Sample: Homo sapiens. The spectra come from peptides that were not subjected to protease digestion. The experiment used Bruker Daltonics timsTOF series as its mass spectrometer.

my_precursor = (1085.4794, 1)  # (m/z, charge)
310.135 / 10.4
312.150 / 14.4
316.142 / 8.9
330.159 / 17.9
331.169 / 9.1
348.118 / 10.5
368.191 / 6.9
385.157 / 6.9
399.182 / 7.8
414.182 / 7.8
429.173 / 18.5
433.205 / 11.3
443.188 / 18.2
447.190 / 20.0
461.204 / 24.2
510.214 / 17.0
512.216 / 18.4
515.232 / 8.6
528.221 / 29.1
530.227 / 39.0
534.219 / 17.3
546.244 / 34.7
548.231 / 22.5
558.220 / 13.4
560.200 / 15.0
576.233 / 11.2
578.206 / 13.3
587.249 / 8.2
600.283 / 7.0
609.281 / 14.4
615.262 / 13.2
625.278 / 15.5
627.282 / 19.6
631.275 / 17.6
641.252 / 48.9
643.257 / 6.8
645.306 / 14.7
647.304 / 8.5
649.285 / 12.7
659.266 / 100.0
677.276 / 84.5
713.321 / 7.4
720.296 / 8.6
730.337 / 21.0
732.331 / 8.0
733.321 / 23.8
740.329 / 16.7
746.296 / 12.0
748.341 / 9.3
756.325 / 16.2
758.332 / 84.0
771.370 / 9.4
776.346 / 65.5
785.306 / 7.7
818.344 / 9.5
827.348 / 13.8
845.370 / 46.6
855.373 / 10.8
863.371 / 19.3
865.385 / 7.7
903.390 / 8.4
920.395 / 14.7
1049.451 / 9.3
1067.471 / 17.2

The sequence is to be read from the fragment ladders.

Precursor record: m/z 1085.4794 | charge 1+ | neutral mass 1084.472 Da.

From a start of water plus a proton (19.018), the y ions read from the C-terminal end:
y 310.135: +291.117 = a gap that could be Q + Y
y 625.278: +315.143 = an unresolved gap
y 756.325: +131.047 = M
MH+ - last y ion: 329.15 = an unresolved gap

b series, read from the N-terminus, starting from a proton (1.007):
b 330.159: +329.152 = an unresolved gap
b 461.204: +131.045 = M
b 548.231: +87.027 = S
b 677.276: +129.045 = E
b 776.346: +99.070 = V
b 863.371: +87.025 = S
b 920.395: +57.024 = G
Step from the last b ion to MH+ less water: 147.07 = F

What the steps support is [329.152]MSEVSGF; they leave the rest open.

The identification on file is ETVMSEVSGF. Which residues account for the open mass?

329.152: ETV, 329.159 by calculation
Calculated mass 1084.475 Da; observed 1084.472 Da.

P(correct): 0.99
Matched peaks:
ion	m/z
y3	310.14
internal SEV	316.14
b3	330.16
internal MSE	348.12
a4	433.21
internal VMSE	447.19
b4	461.20
b5-H2O	530.23
b5	548.23
y6	625.28
a6	649.29
b6-H2O	659.27
b6	677.28
a7	748.34
y7	756.33
b7-H2O	758.33
b7	776.35
b8-H2O	845.37
y8	855.37
b8	863.37
b9	920.40
p-H2O	1067.47